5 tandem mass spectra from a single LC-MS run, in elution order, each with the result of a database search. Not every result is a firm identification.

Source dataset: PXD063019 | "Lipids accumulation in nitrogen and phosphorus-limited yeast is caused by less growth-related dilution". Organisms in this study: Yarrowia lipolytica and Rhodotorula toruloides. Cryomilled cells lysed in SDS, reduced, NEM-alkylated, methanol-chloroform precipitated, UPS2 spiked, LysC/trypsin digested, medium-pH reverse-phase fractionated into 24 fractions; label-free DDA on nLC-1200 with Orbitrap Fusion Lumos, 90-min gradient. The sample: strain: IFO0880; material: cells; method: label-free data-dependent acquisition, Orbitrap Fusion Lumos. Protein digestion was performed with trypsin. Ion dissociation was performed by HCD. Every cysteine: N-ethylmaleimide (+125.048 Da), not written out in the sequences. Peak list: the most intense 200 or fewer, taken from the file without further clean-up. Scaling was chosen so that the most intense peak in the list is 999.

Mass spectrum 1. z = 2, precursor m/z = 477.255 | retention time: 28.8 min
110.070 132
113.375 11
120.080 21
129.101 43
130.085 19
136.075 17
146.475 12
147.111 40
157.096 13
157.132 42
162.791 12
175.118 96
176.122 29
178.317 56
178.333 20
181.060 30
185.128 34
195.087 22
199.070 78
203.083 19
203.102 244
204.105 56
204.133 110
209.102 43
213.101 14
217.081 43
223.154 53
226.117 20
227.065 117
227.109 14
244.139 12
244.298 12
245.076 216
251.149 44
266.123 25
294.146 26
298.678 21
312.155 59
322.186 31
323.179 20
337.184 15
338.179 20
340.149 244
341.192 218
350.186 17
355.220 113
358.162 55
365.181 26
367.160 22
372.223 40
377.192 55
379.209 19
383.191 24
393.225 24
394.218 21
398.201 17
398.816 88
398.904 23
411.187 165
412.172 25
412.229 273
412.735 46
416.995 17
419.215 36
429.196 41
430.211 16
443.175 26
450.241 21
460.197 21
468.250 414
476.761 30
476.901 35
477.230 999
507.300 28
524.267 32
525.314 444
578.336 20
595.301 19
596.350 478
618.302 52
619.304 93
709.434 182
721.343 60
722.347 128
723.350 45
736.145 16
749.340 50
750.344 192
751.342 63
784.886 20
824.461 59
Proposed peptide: EDLALAHGK
Estimated confidence: high
Also possible: nothing close
Stretches of unproven order: none
Annotation:
immonium H: 110.070
y1-H2O+: 129.101
y1-NH3+: 130.085
y1+: 147.111
internal LA-CO: 157.132
internal LA: 185.128
internal HG: 195.087
y2+: 204.133
internal AH: 209.102
a2+: 217.081
b2-H2O+: 227.065
b2+: 245.076
internal AHG: 266.123
y6++: 298.678
internal LAH: 322.186
y3-H2O+: 323.179
b3-H2O+: 340.149
y3+: 341.192
y7++: 355.220
b3+: 358.162
internal LAHG: 379.209
internal ALAH: 393.225
y4-H2O+: 394.218
b4-H2O+: 411.187
y4+: 412.229
b4+: 429.196
precursor-H2O++: 468.250
b5-H2O+: 524.267
y5+: 525.314
b6-H2O+: 595.301
y6+: 596.350
y7+: 709.434
y8+: 824.461

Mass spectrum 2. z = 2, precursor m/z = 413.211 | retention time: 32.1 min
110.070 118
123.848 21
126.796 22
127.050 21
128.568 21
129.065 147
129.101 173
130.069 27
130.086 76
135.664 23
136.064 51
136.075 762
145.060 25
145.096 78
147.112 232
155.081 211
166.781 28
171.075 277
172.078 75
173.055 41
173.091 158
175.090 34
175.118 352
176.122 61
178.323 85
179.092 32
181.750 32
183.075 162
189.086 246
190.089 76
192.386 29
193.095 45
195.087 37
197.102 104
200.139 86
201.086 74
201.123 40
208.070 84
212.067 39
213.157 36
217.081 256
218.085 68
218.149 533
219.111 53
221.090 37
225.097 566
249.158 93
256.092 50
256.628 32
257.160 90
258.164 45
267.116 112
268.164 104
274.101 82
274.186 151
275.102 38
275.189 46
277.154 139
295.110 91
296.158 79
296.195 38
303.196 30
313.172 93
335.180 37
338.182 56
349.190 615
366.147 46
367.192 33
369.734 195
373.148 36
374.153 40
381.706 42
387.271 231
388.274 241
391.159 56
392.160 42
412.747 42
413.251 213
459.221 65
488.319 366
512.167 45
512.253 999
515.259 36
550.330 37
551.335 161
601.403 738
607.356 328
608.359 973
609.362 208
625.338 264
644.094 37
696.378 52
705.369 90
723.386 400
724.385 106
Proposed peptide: EAIYMAK
Estimated confidence: high
Also possible: nothing close
Stretches of unproven order: none
Annotation:
y1-H2O+: 129.101
y1-NH3+: 130.086
immonium Y: 136.075
y1+: 147.112
a2+: 173.091
b2-H2O+: 183.075
y2-H2O+: 200.139
b2+: 201.086
y2-NH3+: 201.123
y2+: 218.149
y4++: 256.628
b3-H2O+: 296.158
y5++: 313.172
y3+: 349.190
internal YMA: 366.147
b4-H2O+: 459.221
y4+: 512.253
y5+: 625.338
y6+: 696.378

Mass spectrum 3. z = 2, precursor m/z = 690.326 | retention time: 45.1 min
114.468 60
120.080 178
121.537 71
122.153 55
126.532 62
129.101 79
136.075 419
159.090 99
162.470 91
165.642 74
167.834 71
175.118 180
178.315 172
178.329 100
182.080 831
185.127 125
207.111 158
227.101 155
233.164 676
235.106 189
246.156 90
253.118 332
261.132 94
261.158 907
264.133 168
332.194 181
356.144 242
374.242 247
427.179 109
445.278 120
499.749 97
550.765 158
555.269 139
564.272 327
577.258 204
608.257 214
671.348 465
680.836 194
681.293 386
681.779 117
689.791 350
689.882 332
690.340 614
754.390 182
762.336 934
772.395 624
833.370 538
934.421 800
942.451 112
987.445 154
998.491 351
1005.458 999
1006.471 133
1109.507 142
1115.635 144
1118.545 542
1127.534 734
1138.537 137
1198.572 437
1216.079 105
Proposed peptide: YATVHVTPEEAY
Estimated confidence: high
Also possible: nothing close
Stretches of unproven order: Y1-A2, T3-V6, P8-E9
Annotation:
immonium Y: 136.075
y1+: 182.080
a2+: 207.111
b2+: 235.106
y2+: 253.118
internal PEE: 356.144
internal PEEA: 427.179
b9++: 499.749
b10-H2O++: 555.269
b10++: 564.272
y5+: 608.257
b6+: 671.348
b7-H2O+: 754.390
b7+: 772.395
b9+: 998.491
b10+: 1127.534
b11+: 1198.572

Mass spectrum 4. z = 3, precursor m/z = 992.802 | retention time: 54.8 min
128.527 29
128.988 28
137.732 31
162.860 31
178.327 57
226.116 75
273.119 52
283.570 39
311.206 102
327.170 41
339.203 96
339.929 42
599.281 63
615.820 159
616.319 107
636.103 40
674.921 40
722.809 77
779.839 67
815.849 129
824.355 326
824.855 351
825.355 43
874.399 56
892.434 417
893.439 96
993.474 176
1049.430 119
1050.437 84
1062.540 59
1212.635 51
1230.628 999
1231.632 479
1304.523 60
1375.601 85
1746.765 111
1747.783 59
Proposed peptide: NTSFDHPSYPSAASNAVPAGLPAASASSSSK
Estimated confidence: low
Also possible: nothing close
Annotation:
internal PAG: 226.116
internal ASN: 273.119
internal AVPA: 339.203
y14++: 615.820
y14++ isotope: 616.319
b14-H2O++: 722.809
b15-H2O++: 779.839
b16-NH3++: 815.849
b16++: 824.355
b16++ isotope: 824.855
b16++ 2nd isotope: 825.355
y10+: 892.434
y10+ isotope: 893.439
b9+: 1049.430
b9+ isotope: 1050.437
y12+: 1062.540
y14+: 1230.628
y14+ isotope: 1231.632
b13+: 1375.601
b17+: 1746.765
b17+ isotope: 1747.783

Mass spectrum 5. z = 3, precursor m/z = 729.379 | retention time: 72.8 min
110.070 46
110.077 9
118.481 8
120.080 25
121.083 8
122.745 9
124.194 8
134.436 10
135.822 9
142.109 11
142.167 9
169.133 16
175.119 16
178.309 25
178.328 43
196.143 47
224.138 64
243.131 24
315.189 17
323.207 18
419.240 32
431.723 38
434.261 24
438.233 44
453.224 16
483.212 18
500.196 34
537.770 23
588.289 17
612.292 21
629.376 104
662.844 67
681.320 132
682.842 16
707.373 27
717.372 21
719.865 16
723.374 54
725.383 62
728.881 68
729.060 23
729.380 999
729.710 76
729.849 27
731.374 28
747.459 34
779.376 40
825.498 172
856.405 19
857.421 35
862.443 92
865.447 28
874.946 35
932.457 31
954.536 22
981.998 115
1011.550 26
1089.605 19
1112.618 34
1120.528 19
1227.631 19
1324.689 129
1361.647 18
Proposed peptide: no peptide assigned